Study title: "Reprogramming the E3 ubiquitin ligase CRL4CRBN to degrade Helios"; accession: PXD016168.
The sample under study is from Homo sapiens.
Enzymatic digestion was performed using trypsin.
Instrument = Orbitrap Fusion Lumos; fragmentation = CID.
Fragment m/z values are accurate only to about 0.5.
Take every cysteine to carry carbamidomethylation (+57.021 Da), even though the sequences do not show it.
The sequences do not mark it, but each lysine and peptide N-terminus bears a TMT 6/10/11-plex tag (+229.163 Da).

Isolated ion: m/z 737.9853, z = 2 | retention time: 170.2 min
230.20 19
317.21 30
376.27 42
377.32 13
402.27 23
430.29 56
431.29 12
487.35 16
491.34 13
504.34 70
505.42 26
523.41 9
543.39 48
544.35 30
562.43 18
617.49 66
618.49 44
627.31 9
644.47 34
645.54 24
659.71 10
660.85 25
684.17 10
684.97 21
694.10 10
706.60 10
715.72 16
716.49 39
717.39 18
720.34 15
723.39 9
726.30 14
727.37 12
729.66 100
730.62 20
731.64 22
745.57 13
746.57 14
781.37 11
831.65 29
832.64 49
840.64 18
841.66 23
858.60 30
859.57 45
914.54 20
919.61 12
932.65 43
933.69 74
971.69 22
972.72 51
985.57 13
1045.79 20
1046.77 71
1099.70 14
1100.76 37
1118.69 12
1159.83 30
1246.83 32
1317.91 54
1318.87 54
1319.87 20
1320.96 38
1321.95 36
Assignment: SILTTLIQK
Assignment confidence: 0.99
Calculated monoisotopic mass: 1473.9536 Da | Matched intensity: 35% | Cleavages seen: 8 of 8 | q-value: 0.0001 | From protein: Nesprin-2 (SYNE2, Q8WXH0) | Position in protein: 1545-1553 | Neutral mass: 1473.956 Da
Ion assignments: {"y1 +K": 376.27, "y2 +Q": 504.34, "y3 +I": 617.49, "y5 +TL": 831.65, "y6 +T": 932.65, "y7 +L": 1045.79, "y7^2": 523.41, "b1 +S": 317.21, "b2 +I": 430.29, "b3 +L": 543.39, "b4 +T": 644.47, "b5 +T": 745.57, "b6 +L": 858.60, "b7 +I": 971.69, "b8 +Q": 1099.70, "y2-17": 487.35, "b6-18": 840.64, "a2": 402.27, "y1 M+1": 377.32, "b2 M+1": 431.29, "y2 M+1": 505.42}